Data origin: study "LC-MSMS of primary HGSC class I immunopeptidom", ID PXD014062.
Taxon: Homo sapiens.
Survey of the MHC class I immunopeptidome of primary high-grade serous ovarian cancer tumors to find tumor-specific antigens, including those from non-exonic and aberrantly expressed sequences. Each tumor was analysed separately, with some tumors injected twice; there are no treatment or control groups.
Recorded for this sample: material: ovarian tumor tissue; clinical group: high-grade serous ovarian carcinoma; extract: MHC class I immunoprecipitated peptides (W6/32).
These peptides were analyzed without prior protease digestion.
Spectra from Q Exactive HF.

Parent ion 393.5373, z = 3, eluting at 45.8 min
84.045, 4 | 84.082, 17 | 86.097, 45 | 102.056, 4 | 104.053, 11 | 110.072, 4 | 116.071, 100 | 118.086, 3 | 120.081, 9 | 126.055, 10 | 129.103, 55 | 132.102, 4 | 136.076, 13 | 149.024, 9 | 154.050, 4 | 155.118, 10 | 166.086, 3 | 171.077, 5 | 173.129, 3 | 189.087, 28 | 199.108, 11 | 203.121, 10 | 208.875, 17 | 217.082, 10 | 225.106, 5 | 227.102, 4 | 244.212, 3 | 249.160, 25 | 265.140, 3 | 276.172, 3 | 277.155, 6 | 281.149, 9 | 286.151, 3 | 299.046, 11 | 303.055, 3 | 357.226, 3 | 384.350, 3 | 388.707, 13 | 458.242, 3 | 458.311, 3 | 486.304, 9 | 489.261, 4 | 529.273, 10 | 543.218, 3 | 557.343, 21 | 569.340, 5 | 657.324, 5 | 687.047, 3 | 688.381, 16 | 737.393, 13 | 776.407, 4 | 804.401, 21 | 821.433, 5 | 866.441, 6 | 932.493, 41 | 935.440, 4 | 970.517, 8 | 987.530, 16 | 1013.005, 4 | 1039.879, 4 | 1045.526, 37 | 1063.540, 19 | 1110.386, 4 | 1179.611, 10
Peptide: REKDQFKMP (99%)
Modifications: none
Elemental formula: C51H83N15O15S
Precursor error: -1.1 ppm
Matched intensity: 38%
Bond coverage: 6 of 8
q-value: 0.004
Measured neutral mass: 1177.590 Da
Stretches of unproven order: R1-E2, K3-D4
Explained peaks: 84.045: imm. E-18 | 84.082: imm. K-17 | 102.056: imm. E | 104.053: imm. M | 116.071: y1 | 120.081: imm. F | 265.140: b4^2 | 286.151: b2 | 458.242: b7-17^2 | 529.273: b4 | 657.324: b5 | 776.407: a6 | 804.401: b6 | 932.493: b7 | 1045.526: b8-18 | 1063.540: b8